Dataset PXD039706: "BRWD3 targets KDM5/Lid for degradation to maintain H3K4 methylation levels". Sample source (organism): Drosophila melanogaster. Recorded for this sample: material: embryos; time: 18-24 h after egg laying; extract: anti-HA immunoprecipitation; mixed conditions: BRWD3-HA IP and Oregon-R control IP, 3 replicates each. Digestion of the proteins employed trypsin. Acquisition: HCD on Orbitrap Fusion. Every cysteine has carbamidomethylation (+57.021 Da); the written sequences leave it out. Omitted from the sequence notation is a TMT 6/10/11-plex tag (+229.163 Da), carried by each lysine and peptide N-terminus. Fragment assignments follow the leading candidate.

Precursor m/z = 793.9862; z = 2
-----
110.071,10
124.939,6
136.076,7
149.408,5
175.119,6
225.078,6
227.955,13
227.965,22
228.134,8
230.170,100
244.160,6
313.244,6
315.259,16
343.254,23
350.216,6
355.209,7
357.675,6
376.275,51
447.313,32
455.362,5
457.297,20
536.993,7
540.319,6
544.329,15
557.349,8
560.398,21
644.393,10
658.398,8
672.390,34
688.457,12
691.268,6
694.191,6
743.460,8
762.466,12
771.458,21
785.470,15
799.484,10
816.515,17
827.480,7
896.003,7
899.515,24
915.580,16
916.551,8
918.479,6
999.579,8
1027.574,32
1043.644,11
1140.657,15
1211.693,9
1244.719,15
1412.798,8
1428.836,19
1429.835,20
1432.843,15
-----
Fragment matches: 230.170 whole tag, 376.275 y1, 672.390 b4, 447.313 y2, 1027.574 b7, 899.515 b6, 343.254 b1, 560.398 y3, 771.458 b5, 457.297 b2, 816.515 y5, 315.259 a1, 915.580 y6, 785.470 prec-NH3++, 1140.657 b8, 544.329 b3, 1244.719 y9, 688.457 y4, 1043.644 y7, 644.393 a4, 799.484 y5-NH3, 1211.693 b9, 999.579 a7, 228.134 internal QV, 743.460 a5
Candidate: LNSQVQQLAK, probability 99%
PTMs: only the fixed ones
Molecular formula: C64[13C]8H125N17[15N]2O20
Error: +1.3 ppm
Intensity explained: 68%
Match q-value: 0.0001
Protein match: glutamine--fructose-6-phosphate transaminase (isomerizing) (Gfat2, Q9VAW3)
Residues: 525-534
Species: Drosophila melanogaster
Residues the ladder does not order: none